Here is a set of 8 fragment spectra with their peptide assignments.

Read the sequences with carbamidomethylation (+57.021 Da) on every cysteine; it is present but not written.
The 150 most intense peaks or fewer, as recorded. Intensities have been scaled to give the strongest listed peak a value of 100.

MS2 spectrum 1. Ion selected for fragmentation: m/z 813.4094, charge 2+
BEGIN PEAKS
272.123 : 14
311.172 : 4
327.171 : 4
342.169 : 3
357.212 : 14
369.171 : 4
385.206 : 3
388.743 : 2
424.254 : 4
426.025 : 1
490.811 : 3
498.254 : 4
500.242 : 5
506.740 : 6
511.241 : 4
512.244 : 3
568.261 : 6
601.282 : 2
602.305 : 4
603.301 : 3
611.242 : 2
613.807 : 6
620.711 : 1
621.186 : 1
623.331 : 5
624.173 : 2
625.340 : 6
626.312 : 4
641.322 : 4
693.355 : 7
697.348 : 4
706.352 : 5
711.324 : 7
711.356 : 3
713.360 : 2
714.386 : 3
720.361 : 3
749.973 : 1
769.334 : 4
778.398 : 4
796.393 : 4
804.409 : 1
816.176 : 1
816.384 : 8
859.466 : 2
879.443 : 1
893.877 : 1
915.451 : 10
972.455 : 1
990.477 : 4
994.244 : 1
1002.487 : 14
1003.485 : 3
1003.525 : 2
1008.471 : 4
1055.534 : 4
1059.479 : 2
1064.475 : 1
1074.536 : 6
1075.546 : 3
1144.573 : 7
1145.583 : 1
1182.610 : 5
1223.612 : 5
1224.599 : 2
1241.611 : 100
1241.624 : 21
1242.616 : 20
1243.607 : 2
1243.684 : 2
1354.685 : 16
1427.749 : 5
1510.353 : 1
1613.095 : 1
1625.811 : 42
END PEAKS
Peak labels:
y4	500.242
y5	601.282
y7	816.384
y8	915.451
y9	1002.487
y11	1144.573
y12	1241.611
y13	1354.685
y14^2	713.360
b3	272.123
b4	385.206
b8	711.356
y6-H2O	711.324
y12-H2O	1223.612
y12-NH3	1224.599
b8-H2O	693.355
b10-H2O	879.443
a4	357.212
p-H2O^2	804.409
p	1625.811
y9 13C	1003.485
y11 13C	1145.583
y12 13C	1242.616
Possible identities:
1) AEALPAASVSQTHESK [99%]
From protein: WASH complex subunit 2 (Washc2, Q6PGL7)
Residues: 489-504
Protein's organism: Mus musculus

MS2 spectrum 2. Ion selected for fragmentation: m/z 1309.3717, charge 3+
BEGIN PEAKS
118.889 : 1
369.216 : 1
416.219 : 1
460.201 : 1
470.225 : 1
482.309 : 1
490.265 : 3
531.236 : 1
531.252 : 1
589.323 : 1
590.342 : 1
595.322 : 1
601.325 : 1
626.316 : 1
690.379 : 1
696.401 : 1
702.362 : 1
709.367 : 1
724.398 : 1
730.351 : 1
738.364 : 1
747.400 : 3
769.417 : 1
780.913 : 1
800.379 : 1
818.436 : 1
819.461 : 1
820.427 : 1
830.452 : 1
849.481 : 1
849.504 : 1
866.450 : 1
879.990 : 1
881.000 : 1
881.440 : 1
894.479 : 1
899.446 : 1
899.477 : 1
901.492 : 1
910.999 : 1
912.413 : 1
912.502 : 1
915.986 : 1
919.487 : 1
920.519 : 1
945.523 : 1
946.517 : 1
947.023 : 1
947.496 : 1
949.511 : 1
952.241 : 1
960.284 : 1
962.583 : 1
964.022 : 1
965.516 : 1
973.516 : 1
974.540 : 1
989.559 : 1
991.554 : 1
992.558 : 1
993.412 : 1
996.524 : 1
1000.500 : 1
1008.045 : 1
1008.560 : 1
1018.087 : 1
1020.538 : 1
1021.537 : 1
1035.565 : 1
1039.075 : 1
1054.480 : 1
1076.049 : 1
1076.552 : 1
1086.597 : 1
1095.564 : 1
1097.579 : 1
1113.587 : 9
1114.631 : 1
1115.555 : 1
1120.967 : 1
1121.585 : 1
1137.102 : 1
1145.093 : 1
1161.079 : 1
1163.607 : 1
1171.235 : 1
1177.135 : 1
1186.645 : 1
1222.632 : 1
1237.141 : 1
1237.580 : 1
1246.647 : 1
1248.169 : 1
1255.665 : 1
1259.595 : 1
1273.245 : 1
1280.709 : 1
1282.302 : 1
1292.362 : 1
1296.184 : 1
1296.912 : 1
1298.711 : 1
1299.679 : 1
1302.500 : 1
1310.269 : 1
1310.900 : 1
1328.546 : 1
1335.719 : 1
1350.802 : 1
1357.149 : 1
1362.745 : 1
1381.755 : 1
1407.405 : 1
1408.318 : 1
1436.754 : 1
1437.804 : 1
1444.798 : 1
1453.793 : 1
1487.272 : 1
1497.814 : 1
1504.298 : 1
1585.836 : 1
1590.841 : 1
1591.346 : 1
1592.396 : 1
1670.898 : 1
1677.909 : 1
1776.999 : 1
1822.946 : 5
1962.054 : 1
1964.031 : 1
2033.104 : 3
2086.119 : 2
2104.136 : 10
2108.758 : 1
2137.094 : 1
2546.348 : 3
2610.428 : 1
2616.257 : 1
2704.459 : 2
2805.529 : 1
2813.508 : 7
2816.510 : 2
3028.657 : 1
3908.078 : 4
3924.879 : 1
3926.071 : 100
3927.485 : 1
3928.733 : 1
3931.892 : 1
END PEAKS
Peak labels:
y4	490.265
y5	589.323
y6	690.379
y7	747.400
y8	818.436
y9	919.487
y10	1020.538
y11	1121.585
y12	1222.632
y13	1335.719
y14	1436.754
y15^2	769.417
y18	1822.946
y19^2	947.496
y26	2546.348
y29	2813.508
b4	460.201
b5	531.236
b8	800.379
b9	899.446
b10	1000.500
b11	1113.587
b17	1677.909
b18	1776.999
b20	1962.054
b21	2033.104
b22	2104.136
b27^2	1296.184
b28	2704.459
b29	2805.529
b30^2	1453.793
b31^2	1504.298
y9-H2O	901.492
y33-NH3^2	1590.841
b9-H2O	881.440
b11-H2O	1095.564
b14-H2O	1362.745
b16-H2O^2	780.913
b17-H2O^2	830.452
b18-H2O^2	879.990
b21-H2O^2	1008.045
b22-H2O	2086.119
b25-NH3^2	1186.645
b26-NH3^2	1237.141
b30-H2O^2	1444.798
p	3926.071
int(PTAV)	369.216
int(PSTTTL)	601.325
y10 13C	1021.537
y33-NH3^2 13C	1591.346
Possible identities:
1) EKDSAPTAVTIPVAPTVVNAAAPSTTTLTTTTAGTVSEVR [90%]
From protein: Protein phosphatase 1 regulatory subunit 12A (Ppp1r12a, Q9DBR7)
Residues: 622-661
Protein's organism: Mus musculus

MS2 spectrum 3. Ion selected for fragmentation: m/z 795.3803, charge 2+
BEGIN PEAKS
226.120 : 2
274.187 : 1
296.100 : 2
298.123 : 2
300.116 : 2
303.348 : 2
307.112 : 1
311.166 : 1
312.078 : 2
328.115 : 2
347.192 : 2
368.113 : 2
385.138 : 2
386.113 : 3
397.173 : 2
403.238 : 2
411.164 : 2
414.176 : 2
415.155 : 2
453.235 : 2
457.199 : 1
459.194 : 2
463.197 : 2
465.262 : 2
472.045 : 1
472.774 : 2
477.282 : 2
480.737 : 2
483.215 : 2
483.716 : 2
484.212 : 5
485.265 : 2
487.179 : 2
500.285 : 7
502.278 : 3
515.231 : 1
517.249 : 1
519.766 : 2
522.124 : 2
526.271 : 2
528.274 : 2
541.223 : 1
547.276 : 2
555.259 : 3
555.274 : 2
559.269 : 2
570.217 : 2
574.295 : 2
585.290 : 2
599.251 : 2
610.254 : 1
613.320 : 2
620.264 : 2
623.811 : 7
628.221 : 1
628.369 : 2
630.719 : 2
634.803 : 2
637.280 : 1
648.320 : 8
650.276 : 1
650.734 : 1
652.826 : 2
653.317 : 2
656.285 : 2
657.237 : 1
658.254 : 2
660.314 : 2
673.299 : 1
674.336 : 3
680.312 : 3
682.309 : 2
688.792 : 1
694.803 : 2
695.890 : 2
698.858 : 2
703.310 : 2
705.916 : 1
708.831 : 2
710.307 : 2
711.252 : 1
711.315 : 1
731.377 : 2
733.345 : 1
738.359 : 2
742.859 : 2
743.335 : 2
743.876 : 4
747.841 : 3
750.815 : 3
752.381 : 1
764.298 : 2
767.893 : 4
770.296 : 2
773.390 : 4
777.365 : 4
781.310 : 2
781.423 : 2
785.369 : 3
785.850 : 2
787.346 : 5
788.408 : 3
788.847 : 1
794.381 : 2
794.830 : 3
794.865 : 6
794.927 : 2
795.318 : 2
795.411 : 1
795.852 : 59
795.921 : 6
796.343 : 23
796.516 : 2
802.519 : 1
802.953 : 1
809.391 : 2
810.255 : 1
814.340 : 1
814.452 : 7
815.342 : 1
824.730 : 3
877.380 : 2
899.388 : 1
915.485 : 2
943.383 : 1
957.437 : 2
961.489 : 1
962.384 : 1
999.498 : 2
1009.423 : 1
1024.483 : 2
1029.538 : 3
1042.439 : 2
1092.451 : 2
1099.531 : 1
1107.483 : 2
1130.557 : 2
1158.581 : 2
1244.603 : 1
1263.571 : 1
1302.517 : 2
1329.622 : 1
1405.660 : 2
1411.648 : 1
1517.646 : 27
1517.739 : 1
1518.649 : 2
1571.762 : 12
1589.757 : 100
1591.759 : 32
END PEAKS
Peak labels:
y2	274.187
y3	403.238
y4	500.285
y5	628.369
y7	814.452
y8	915.485
y9	1029.538
y10	1158.581
b9	962.384
y12-NH3	1329.622
b4-H2O	414.176
b6-NH3	658.254
b12-NH3^2	650.276
p	1589.757
Possible identities:
1) GWTSENTGEKPEVR [90%]
From protein: RIKEN cDNA 2900026A02 gene (2900026A02Rik, A0A1B0GR85)
Residues: 485-498
Protein's organism: Mus musculus

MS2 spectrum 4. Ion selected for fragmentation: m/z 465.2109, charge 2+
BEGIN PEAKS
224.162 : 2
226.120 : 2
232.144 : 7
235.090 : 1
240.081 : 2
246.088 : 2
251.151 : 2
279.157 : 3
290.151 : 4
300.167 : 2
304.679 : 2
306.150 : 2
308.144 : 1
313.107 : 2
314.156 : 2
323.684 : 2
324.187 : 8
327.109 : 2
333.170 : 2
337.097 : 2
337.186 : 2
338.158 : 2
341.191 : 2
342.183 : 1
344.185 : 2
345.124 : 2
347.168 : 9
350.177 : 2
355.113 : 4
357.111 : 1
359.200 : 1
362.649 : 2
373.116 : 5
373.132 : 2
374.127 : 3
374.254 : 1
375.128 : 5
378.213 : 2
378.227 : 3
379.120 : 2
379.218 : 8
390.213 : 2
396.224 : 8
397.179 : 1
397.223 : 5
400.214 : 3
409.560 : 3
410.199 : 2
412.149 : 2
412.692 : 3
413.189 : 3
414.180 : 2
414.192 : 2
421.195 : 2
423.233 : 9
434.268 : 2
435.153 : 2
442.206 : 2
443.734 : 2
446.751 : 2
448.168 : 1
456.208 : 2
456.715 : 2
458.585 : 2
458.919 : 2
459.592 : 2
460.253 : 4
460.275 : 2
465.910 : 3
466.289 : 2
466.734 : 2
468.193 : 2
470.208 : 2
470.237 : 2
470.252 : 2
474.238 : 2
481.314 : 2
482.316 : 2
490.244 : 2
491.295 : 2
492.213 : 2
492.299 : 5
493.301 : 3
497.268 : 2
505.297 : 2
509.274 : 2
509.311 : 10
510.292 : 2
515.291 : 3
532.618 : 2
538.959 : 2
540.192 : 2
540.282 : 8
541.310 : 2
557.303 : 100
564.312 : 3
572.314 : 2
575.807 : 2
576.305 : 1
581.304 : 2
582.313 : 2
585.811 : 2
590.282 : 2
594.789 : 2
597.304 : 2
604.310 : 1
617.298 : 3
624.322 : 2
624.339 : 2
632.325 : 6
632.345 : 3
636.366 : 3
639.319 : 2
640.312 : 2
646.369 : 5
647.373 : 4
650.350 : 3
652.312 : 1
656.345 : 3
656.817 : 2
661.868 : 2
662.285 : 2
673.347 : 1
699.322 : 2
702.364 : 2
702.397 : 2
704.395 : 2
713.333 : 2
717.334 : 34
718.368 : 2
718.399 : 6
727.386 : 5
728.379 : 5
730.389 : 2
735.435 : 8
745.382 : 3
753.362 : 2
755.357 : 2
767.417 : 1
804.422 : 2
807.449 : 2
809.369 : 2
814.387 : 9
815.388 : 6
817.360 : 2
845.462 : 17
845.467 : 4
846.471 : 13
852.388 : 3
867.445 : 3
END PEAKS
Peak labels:
y2	232.144
y3	347.168
y4	460.253
y5	557.303
y5^2	279.157
y6	717.334
y7	814.387
b3	373.116
y5-NH3	540.282
y6-H2O	699.322
b3-H2O	355.113
a3	345.124
p-H2O^2	456.208
y7 13C	815.388
Possible identities:
1) DPCPIDGR [99%]
From protein: Thrombospondin-2 (Thbs2, Q03350)
Residues: 489-496
Protein's organism: Mus musculus

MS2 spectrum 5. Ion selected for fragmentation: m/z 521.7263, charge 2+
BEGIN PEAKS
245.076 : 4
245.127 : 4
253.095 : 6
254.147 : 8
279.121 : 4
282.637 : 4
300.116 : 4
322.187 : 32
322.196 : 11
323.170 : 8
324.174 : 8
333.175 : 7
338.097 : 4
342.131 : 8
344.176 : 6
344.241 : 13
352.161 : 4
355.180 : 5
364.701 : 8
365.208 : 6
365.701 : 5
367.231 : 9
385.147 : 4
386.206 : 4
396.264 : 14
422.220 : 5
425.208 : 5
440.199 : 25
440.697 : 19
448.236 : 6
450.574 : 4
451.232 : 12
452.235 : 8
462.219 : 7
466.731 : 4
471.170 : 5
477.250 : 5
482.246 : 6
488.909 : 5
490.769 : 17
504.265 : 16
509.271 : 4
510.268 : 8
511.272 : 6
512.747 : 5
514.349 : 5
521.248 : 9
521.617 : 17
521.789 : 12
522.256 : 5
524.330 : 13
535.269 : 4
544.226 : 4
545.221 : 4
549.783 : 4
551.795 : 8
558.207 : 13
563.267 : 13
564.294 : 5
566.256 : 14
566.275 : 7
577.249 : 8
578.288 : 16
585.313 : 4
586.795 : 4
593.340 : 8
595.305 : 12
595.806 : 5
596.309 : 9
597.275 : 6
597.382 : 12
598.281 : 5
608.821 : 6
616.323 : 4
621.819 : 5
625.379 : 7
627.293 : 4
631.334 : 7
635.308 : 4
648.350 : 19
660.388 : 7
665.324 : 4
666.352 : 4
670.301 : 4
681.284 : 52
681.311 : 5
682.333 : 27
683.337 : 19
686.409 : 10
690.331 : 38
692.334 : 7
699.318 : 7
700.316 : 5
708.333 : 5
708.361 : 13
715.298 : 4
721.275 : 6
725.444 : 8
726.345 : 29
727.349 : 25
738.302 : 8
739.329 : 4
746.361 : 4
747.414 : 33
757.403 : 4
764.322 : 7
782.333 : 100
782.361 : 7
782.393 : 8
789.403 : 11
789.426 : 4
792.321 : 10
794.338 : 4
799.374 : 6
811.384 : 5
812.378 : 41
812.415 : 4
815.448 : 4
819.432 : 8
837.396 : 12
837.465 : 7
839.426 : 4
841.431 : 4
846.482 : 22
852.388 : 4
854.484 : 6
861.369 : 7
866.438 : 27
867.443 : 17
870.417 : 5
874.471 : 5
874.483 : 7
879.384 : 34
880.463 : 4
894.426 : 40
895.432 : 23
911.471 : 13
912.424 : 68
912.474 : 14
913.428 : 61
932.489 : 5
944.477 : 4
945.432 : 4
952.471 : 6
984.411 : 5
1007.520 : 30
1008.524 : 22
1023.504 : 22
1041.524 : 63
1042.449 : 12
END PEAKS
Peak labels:
y2	322.187
y4	566.256
y5	681.284
y6	782.333
y7	879.384
y7^2	440.199
b6	721.275
y6-H2O	764.322
y7-H2O	861.369
p	1042.449
int(PTDED)	558.207
y7^2 13C	440.697
Possible identities:
1) YPTDEDFR [98%]

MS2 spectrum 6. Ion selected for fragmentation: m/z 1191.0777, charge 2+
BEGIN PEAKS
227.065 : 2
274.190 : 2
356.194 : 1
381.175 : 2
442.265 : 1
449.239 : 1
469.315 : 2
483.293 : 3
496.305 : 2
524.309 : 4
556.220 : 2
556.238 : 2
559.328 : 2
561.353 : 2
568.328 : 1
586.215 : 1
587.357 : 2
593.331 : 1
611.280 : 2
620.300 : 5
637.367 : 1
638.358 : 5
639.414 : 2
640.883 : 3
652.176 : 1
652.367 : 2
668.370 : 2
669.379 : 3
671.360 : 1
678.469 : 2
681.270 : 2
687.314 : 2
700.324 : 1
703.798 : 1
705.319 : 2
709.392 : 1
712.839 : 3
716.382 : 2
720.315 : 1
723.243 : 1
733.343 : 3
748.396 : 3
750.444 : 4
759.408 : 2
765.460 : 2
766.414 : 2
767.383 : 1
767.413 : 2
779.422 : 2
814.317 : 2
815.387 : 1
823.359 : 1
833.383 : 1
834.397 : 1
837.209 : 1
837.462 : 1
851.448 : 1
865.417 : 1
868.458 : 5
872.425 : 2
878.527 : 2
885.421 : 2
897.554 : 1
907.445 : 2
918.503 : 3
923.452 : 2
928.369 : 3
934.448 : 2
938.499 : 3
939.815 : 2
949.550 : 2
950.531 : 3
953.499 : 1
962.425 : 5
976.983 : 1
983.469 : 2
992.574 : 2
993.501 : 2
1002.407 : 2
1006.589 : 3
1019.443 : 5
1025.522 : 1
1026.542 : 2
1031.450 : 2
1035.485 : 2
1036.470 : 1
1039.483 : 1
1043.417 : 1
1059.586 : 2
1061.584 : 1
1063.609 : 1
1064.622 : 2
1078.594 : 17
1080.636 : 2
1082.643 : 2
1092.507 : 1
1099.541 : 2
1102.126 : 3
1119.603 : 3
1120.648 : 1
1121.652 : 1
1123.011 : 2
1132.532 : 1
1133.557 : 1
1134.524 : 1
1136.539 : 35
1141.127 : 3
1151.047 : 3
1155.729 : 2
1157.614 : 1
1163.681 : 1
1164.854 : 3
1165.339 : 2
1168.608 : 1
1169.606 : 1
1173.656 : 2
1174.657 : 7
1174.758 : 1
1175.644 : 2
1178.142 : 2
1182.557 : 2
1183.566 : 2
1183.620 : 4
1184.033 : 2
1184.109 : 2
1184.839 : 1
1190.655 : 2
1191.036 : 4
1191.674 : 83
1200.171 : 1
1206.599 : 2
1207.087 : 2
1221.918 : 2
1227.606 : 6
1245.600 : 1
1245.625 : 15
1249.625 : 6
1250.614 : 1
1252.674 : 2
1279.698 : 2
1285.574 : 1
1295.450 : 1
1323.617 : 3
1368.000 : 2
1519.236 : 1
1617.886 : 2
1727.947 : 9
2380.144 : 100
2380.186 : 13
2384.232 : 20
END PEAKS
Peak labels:
y5	620.300
y6	767.383
y9	1039.483
y10	1136.539
y11	1249.625
b7	705.319
b8	833.383
b9	962.425
b10	1019.443
b11	1132.532
b12	1245.625
b7-H2O	687.314
b8-H2O	815.387
b10-NH3	1002.407
b12-H2O	1227.606
p-NH3^2	1182.557
Possible identities:
1) GSLSSCLQEGLIPGSQFWDATK [90%]
From protein: DNA mismatch repair protein Msh6 (Msh6, P54276)
Residues: 610-631
Protein's organism: Mus musculus

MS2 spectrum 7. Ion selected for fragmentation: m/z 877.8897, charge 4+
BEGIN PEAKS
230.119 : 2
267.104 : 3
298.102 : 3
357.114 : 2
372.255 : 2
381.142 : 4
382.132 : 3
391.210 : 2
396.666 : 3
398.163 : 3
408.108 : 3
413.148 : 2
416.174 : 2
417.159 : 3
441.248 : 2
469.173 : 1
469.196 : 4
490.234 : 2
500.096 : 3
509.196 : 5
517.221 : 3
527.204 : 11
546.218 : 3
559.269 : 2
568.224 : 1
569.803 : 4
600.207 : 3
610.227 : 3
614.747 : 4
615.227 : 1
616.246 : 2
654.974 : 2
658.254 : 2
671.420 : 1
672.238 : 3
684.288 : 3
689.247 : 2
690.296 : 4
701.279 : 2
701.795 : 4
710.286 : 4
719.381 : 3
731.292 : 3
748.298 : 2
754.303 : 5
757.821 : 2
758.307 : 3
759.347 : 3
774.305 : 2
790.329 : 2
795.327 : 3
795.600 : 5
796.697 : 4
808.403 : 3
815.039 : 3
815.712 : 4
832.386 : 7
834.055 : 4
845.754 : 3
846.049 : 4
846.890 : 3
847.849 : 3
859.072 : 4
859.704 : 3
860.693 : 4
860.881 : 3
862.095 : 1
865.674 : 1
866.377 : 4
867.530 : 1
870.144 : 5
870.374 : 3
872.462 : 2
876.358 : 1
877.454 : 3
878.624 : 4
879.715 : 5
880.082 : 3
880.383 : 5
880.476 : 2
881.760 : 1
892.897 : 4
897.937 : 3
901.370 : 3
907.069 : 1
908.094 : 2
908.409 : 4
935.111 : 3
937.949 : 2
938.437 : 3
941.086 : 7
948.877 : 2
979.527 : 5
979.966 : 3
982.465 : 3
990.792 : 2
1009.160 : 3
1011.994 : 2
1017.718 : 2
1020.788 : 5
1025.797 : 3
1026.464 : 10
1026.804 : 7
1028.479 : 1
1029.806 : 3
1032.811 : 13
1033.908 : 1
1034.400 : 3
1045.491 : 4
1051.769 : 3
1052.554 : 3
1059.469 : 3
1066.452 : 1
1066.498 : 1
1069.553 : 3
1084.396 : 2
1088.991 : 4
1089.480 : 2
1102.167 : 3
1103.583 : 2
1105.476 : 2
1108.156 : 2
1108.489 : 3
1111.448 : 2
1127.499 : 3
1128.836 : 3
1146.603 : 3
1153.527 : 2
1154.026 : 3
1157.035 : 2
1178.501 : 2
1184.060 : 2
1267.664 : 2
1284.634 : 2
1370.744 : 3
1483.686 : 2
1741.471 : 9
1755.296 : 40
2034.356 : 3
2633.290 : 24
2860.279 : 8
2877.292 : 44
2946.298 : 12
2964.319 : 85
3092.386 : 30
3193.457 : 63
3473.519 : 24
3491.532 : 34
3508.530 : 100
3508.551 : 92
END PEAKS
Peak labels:
y3	372.255
y16^2	937.949
y18^2	1045.491
y20^2	1153.527
y21^3	815.039
y23^3	907.069
y25	2877.292
y26	2964.319
y27	3092.386
y28	3193.457
y29^3	1108.156
b4	417.159
b8	790.329
b13^2	710.286
b14^2	774.305
b17^2	948.877
y25-NH3	2860.279
y26-H2O	2946.298
b3-H2O	298.102
b5-H2O	527.204
b6-NH3	615.227
b7-NH3	672.238
b12-NH3^2	658.254
b13-H2O^2	701.279
p	3508.530
int(GETQ)	416.174
y29^3 13C	1108.489
y20^2 13C	1154.026
Possible identities:
1) EGETQSGTFEHESQSDFQNSQSPVQEQDKPK [90%]
From protein: RNA binding motif protein 6 (Rbm6, S4R1W5)
Residues: 341-371
Protein's organism: Mus musculus

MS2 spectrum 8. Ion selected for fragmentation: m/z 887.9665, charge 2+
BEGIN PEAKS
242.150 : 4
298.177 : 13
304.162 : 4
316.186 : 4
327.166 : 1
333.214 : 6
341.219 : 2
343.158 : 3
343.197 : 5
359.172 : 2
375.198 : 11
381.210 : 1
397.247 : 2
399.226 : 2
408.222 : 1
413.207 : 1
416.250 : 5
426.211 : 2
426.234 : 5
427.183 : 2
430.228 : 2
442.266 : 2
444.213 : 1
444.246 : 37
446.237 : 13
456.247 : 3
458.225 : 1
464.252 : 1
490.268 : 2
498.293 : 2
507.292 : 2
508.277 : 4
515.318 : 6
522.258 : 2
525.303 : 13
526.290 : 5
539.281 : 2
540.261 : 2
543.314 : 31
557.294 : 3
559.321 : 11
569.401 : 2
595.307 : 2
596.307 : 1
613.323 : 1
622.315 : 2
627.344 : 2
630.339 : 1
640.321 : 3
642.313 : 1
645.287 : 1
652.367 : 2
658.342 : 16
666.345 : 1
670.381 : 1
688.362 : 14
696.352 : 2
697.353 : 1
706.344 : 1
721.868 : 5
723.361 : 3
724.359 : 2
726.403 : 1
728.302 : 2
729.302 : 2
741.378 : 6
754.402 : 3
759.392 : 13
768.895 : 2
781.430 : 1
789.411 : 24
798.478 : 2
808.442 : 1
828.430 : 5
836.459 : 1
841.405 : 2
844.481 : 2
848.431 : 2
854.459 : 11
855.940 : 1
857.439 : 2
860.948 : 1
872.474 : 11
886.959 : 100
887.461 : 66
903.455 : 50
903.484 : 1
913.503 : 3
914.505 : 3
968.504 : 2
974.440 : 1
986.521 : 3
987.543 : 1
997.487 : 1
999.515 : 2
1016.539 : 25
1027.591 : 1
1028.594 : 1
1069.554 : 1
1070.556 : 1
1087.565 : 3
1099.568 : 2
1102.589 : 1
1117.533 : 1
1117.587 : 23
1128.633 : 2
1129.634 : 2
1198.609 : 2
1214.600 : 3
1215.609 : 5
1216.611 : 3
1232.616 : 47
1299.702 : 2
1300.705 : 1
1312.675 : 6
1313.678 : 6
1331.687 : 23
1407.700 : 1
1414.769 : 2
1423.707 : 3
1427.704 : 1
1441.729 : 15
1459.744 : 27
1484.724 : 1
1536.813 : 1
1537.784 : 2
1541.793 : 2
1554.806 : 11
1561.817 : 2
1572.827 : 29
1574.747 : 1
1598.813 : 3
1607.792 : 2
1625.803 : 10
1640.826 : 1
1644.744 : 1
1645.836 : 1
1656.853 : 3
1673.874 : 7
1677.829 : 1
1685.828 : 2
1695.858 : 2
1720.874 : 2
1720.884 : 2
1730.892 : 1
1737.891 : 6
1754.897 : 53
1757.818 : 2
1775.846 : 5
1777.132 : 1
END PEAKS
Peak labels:
y2	304.162
y3	375.198
y4	446.237
y5	559.321
y6	688.362
y7	789.411
y8	903.455
y9	1016.539
y10	1117.587
y11	1232.616
y12	1331.687
y12^2	666.345
y13	1459.744
y14	1572.827
y15	1673.874
b3	316.186
b4	444.246
b5	543.314
b6	658.342
b7	759.392
b8	872.474
b9	986.521
b10	1087.565
y9-NH3	999.515
y10-H2O	1099.568
y11-H2O	1214.600
y13-H2O	1441.729
y13-NH3^2	721.868
y14-H2O	1554.806
y15-NH3	1656.853
y15-H2O^2	828.430
b3-H2O	298.177
b4-H2O	426.234
b5-H2O	525.303
b5-NH3	526.290
b7-H2O	741.378
b8-H2O	854.459
b9-H2O	968.504
b10-H2O	1069.554
b12-NH3	1312.675
a4	416.250
a5	515.318
a8	844.481
int(LQ)	242.150
int(LQV)	341.219
int(TLQ)	343.197
int(TLNT)	430.228
int(TLQV)	442.266
int(QVDT)	444.213
int(LQVD)	456.247
int(LNTE)	458.225
b10-H2O 13C	1070.556
y11-H2O 13C	1215.609
y11-H2O 13C2	1216.611
b12-NH3 13C	1313.678
Possible identities:
1) TTLQVDTLNTELAAER [99%]
From protein: Myosin-10 (Myh10, Q61879)
Residues: 1762-1777
Protein's organism: Mus musculus

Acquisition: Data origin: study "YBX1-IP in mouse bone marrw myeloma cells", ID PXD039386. Organism: Mus musculus. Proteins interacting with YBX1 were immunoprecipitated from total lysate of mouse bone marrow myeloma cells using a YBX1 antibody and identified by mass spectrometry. Sample details: material: bone marrow myeloma cells; treatment: immunoprecipitation with anti-YBX1 antibody; extract: YBX1 immunoprecipitate, in-gel trypsin digest. The proteins had been digested by trypsin. Peptides were fragmented with CID and the spectra were recorded on Q Exactive HF.